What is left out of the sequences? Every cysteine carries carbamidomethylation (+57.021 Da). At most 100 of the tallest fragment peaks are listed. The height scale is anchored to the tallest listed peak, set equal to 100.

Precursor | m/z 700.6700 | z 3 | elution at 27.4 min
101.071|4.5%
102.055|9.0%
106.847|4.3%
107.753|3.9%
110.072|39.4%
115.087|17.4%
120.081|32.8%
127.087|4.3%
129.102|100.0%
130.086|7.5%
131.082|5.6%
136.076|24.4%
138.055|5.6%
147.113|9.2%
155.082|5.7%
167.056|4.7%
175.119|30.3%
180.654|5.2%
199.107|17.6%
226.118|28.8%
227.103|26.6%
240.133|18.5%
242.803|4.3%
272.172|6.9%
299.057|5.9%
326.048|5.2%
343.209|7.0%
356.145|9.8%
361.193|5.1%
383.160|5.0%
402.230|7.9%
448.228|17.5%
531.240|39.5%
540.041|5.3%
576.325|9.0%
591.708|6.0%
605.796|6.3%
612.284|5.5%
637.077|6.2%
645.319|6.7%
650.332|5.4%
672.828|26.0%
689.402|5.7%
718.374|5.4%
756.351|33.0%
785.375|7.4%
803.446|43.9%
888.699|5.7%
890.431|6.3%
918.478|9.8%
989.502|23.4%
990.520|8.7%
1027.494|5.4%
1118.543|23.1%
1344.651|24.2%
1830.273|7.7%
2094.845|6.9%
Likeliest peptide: KEASDPQPEEADGGLKSWR
Match probability: 0.99
Next best: none close
Modifications: none
Molecular formula: C89H138N26O33
Mass error: -1.8 ppm
Matched intensity: 43%
Protein match: F-actin-capping protein subunit alpha-1 (CAPZA1, P52907)
Taxon: Homo sapiens
Precursor neutral mass: 2098.988 Da
Assignments:
101.07 imm Q
102.06 imm E
175.12 y1
240.13 b2-H2O
356.15 int(PEE)
361.19 y2
402.23 y7^2
448.23 y3
531.24 b5
576.33 y4
672.83 y12^2
689.40 y5
756.35 b7
785.38 y14^2
803.45 y7
918.48 y8
989.50 y9
1118.54 y10
1344.65 y12

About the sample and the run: Source species: Homo sapiens. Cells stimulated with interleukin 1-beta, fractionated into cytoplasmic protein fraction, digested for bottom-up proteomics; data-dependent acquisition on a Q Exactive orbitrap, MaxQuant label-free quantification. Sample details: material: primary fibroblasts; treatment: interleukin 1-beta; extract: cytoplasmic fraction; method: Q Exactive, data-dependent, label-free. Protease: trypsin. Precursor fragmentation: HCD.